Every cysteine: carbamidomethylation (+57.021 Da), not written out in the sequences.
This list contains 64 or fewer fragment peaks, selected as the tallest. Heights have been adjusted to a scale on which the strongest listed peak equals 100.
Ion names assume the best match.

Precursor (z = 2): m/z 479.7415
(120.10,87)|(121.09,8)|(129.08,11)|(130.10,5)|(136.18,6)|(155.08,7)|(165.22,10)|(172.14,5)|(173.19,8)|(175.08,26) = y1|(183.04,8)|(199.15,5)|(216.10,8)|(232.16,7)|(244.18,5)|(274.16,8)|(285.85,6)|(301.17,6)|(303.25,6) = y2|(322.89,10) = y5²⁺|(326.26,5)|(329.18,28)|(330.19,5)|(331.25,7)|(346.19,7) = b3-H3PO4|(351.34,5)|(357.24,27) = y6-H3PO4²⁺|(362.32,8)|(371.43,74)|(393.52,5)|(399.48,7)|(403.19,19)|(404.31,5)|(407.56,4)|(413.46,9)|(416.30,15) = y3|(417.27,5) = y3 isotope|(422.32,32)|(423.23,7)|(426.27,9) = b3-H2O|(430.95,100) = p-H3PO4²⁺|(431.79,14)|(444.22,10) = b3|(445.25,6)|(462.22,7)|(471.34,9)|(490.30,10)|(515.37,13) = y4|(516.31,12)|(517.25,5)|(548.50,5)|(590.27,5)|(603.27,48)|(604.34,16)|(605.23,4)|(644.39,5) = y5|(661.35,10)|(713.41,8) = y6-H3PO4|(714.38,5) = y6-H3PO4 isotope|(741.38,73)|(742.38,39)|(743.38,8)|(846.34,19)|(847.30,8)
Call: FS[+79.9663]EVLKR
Assignment confidence: 0.99
Other candidates: nothing close
Calculated mass: 957.4685 Da; Cleavages seen: 5 of 6; Source protein: Creatine kinase B-type (CKB, P12277); Protein positions: 308-314; Protein's organism: Homo sapiens; Precursor neutral mass: 957.468 Da

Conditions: Source species: Homo sapiens. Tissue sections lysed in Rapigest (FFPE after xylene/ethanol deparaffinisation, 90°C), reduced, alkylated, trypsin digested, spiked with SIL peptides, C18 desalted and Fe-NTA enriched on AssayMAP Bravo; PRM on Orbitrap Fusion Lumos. Run on Orbitrap Fusion Lumos. Fragment masses are of low resolution, good to about 0.5 m/z.